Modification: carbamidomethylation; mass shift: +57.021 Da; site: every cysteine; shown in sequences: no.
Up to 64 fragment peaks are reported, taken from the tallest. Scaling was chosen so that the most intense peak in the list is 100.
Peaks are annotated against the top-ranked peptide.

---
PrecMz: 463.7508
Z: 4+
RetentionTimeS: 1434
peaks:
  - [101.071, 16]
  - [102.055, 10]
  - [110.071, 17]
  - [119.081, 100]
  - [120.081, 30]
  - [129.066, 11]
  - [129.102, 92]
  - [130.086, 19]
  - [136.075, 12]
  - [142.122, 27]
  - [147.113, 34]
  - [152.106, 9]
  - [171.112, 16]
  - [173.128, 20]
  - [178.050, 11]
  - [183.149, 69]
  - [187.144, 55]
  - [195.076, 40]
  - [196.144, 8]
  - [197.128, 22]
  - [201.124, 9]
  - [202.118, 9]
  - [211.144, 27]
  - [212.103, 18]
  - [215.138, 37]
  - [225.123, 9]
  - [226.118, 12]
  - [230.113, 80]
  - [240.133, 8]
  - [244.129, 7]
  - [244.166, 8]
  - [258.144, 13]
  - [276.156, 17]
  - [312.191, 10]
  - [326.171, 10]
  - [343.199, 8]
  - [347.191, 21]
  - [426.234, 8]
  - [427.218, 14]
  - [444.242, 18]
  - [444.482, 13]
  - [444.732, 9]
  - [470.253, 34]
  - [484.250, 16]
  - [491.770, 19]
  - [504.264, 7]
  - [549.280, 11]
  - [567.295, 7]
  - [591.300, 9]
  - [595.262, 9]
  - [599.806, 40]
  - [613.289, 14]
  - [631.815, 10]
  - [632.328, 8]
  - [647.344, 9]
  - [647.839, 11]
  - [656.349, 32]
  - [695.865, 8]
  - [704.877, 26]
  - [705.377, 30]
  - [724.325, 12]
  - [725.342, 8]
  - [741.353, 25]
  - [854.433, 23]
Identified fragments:
  101.071 immonium Q
  102.055 immonium E
  110.071 immonium H
  129.102 y1-H2O
  130.086 y1-NH3
  147.113 y1
  183.149 PL-CO internal
  187.144 IT-CO internal
  197.128 IT-H2O internal
  202.118 a2
  211.144 PL internal
  212.103 b2-H2O
  215.138 IT internal
  230.113 b2
  244.129 DK internal
  258.144 y2-H2O
  276.156 y2
  312.191 ITP internal
  326.171 b3-NH3
  343.199 b3
  347.191 y3
  426.234 b4-H2O
  427.218 b4-NH3
  444.242 b4
  470.253 y12+++
  484.250 y4
  491.770 y8++
  549.280 y9++
  591.300 y10-NH3++
  599.806 y10++
  613.289 y5
  647.344 y11-H2O++
  647.839 y11-NH3++
  656.349 y11++
  695.865 y12-H2O++
  704.877 y12++
  705.377 y12++ isotope
  724.325 y6-NH3
  741.353 y6
  854.433 y7
Shortlist:
1. TQITPLTDKIQEHAEK: 99%
Mods: none | Chemical formula: C80H134N22O28 | Calculated monoisotopic mass: 1850.9738 Da | Intensity explained: 70% | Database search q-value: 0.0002 | Source protein: Type-4 ice-structuring protein LS-12 (AFP4, B5XDA4) | Location: 63-78

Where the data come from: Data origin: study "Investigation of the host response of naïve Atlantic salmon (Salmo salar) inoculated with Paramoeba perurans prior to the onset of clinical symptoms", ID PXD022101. The sample under study is from Salmo salar. Experimental condition: material: blood serum. Digest: trypsin. Acquired on Q Exactive with HCD.